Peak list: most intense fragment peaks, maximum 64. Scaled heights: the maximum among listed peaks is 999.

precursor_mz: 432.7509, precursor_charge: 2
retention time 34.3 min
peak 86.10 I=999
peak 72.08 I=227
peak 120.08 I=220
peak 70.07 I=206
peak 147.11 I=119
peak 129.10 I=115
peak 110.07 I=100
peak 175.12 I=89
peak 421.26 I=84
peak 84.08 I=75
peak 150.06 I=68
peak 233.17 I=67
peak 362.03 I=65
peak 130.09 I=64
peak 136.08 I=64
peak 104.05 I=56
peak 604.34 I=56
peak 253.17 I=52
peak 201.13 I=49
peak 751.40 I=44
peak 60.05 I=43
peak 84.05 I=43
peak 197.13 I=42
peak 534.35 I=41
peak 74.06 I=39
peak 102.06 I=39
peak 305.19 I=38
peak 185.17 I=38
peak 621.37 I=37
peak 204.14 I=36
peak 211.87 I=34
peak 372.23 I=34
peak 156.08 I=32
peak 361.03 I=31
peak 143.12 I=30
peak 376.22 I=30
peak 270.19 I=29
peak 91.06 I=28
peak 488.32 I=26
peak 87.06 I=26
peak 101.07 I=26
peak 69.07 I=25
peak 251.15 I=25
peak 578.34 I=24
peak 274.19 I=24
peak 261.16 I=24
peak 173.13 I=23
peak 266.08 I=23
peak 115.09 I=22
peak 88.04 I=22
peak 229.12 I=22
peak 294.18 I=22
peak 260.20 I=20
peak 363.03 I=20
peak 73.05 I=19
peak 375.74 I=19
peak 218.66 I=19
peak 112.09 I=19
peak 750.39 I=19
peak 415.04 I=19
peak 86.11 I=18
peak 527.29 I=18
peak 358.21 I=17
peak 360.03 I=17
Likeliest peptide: IFDLATGK
Estimated confidence: medium, 70%
Not ruled out: IFDIATGK [very low, 15%]; anything else [very low, 15%]
The sequence fits with Ile and with Leu.
Neutral mass: 863.487 Da
Explained peaks, assuming the first:
86.10,L/I immonium
120.08,F immonium
147.11,y1
129.10,y1-H2O
84.08,K-NH3 immonium
233.17,a2
130.09,y1-NH3
604.34,y6
201.13,internal DL-CO
751.40,y7
74.06,T immonium
305.19,y3
204.14,y2
376.22,y4
261.16,b2
88.04,D immonium
229.12,internal DL
358.21,y4-H2O

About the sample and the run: The sample was taken from Homo sapiens. Sample details: strain: HK-2; material: cells. The peptides result from digestion with trypsin. Mass spectrometer: Q Exactive. Fragmentation method: HCD.